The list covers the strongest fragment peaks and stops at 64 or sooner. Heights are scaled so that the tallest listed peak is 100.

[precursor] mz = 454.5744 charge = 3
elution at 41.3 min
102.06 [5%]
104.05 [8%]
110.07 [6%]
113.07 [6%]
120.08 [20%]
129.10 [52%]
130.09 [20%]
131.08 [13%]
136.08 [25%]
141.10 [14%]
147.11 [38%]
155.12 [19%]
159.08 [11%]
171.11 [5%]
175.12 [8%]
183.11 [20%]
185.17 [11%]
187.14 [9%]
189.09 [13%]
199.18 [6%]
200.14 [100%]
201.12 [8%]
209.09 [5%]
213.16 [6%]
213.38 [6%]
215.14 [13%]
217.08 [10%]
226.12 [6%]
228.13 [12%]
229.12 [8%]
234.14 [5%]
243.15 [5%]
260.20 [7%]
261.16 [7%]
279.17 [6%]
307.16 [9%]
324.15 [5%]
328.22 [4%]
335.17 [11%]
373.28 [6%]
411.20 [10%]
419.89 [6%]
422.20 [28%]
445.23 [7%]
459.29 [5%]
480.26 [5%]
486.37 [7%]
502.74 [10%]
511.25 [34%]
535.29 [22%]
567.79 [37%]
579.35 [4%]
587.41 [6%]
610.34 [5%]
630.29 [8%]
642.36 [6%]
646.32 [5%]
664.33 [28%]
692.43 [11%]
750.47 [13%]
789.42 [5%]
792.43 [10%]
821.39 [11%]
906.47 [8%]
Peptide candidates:
1) NILDNKELSGMK - 99%
PTMs: none | Formula: C57H100N16O20S | Precursor neutral mass: 1360.701 Da | Residues the ladder does not order: N1-I2, G10-M11
Peak annotations: [(102.06, "immonium E"), (104.05, "immonium M"), (129.10, "y1-H2O+"), (130.09, "y1-NH3+"), (147.11, "y1+"), (183.11, "internal LS-H2O"), (200.14, "a2+"), (201.12, "internal LS"), (228.13, "b2+"), (229.12, "internal LD"), (243.15, "internal NK"), (324.15, "y6-NH3++"), (335.17, "y3+"), (422.20, "y4+"), (445.23, "y8-NH3++"), (502.74, "y9-NH3++"), (511.25, "y9++"), (535.29, "y5+"), (567.79, "y10++"), (646.32, "y6-H2O+"), (664.33, "y6+"), (792.43, "y7+"), (906.47, "y8+")]

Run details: The sample material stems from Maribacter sp. MAR_2009_72. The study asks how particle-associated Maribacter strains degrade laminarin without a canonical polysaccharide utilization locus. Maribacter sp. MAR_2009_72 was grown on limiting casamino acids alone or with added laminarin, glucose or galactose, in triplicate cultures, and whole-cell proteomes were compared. Conditions of this sample: strain: MAR_2009_72 (DSM 29384); material: cells; medium: HaHa_100V with 0.3 g/L casamino acids; treatment: galactose; dose: 2 g/L; time: harvest at OD600 0.25. The protease used was trypsin. Mass spectrometer Q Exactive HF, fragmentation HCD.